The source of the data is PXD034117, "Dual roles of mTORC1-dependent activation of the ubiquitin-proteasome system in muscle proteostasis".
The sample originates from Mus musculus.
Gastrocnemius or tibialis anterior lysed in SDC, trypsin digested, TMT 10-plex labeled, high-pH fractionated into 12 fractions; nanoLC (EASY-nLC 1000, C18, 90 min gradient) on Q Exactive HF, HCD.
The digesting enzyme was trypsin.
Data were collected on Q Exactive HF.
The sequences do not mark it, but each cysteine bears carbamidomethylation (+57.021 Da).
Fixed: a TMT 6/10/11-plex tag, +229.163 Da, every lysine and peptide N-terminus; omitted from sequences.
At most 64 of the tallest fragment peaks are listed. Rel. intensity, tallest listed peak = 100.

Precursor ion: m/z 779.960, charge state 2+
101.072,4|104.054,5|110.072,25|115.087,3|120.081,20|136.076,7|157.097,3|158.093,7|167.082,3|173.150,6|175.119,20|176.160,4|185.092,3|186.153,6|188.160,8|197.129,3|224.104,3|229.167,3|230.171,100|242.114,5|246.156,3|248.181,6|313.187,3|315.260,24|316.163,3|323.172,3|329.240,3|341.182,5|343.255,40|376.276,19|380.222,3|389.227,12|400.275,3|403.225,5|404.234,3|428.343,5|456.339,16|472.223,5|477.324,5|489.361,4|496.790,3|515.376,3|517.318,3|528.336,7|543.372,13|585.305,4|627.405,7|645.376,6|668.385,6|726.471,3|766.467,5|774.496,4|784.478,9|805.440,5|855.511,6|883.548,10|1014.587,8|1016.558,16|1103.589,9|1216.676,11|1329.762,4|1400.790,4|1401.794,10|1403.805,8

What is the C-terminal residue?
R, arginine.

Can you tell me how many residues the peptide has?
13 residues long.

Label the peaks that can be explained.
y1+: 175.119
y2+: 246.156
y10+: 1016.558
y11+: 1103.589
y12+: 1216.676
b1+: 343.255
b2+: 456.339
b3+: 543.372
b6+: 784.478
b7+: 883.548
b8+: 1014.587
y1-NH3+: 158.093
y3-NH3+: 316.163
b6-H2O+: 766.467
a1+: 315.260
a2+: 428.343
a3+: 515.376
internal-SPG-H2O: 224.104
internal-SPG: 242.114
internal-PGSV: 341.182
internal-PGSVM: 472.223
internal-PGSVML: 585.305
imm M: 104.054
intact tag: 230.171

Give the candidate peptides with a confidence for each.
1. LLSPGSVMLVSAR [90%]

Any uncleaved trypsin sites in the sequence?
None present.